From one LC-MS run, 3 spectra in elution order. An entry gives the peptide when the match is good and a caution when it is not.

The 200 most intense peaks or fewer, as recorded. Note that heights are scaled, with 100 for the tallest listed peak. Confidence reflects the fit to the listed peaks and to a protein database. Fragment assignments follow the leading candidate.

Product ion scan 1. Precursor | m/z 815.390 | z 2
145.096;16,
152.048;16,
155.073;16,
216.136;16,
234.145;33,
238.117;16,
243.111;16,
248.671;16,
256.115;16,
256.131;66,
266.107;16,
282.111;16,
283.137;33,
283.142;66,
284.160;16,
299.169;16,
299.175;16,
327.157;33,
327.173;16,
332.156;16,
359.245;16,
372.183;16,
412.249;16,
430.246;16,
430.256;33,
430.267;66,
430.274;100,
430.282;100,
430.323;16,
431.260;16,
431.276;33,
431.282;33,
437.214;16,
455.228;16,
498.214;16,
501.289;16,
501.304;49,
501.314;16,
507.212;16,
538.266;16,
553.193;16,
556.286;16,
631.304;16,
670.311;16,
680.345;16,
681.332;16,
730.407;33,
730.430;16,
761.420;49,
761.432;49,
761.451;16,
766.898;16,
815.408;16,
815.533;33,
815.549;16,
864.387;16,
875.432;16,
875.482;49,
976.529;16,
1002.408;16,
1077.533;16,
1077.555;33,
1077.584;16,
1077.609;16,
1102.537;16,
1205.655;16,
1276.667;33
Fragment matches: 145.096 a2, 216.136 y2-H2O, 234.145 y2, 256.131 b3-H3PO4, 284.160 PVS internal, 430.267 y4, 455.228 b5-H3PO4, 501.304 y5, 680.345 y13-H3PO4(2+), 761.420 y7, 1077.555 y10, 1276.667 y12
Matches:
1. TAT(+79.97)AQTTNPYAPVSK - possible
2. T(+79.97)ATAQTTNPYAPVSK - possible

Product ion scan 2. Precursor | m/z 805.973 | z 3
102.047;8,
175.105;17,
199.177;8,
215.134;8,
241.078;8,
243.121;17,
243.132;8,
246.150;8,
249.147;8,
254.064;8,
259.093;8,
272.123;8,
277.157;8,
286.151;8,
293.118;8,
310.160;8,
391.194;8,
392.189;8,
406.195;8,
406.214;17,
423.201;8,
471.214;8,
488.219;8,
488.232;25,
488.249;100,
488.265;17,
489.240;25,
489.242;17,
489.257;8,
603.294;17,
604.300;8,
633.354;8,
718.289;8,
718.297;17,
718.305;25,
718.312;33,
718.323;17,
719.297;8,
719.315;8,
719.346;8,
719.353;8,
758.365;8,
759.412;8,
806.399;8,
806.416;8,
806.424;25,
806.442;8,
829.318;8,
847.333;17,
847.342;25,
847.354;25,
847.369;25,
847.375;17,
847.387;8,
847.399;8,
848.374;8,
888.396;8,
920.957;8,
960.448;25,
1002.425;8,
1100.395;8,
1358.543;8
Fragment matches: 277.157 b2, 286.151 y2-H2O, 391.194 y3, 406.195 b3, 471.214 y4-NH3, 488.249 y4, 718.297 y6, 829.318 y7-H2O, 847.342 y7, 1100.395 b9-H3PO4
Matches:
1. IYEVS(+79.97)DS(+79.97)EDEELEDDPSER - probable

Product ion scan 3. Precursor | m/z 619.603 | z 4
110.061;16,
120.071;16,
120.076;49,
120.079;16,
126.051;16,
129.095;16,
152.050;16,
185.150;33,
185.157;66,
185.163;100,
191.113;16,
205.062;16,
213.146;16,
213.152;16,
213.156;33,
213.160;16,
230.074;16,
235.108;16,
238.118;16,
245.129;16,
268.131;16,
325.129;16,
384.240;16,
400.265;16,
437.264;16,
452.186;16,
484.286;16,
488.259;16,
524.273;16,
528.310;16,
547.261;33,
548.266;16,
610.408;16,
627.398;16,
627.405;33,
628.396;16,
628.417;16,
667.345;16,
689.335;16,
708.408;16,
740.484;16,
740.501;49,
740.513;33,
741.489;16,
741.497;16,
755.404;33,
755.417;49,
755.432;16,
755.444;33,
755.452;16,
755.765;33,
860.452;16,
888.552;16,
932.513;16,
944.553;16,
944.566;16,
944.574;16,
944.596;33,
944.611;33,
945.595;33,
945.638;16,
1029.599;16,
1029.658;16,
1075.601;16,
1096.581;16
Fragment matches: 120.079 immonium F, 185.163 a2, 213.160 b2, 400.265 y3, 627.398 y5, 740.484 y6, 944.566 y8, 1096.581 y18(2+)
Matches:
1. LVAFDNQKQVQIM(+15.99)GFLVQRPK - probable

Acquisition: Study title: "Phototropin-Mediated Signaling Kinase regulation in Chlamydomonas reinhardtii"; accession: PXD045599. This sample is of Chlamydomonas reinhardtii origin. Cell lysis, methanol-chloroform precipitation, trypsin digestion, C18 cleanup, Fe-IMAC phosphopeptide enrichment, nanoUPLC C18 separation, TripleTOF 5600, label-free. Enzyme: trypsin. MS instrument: TripleTOF 5600.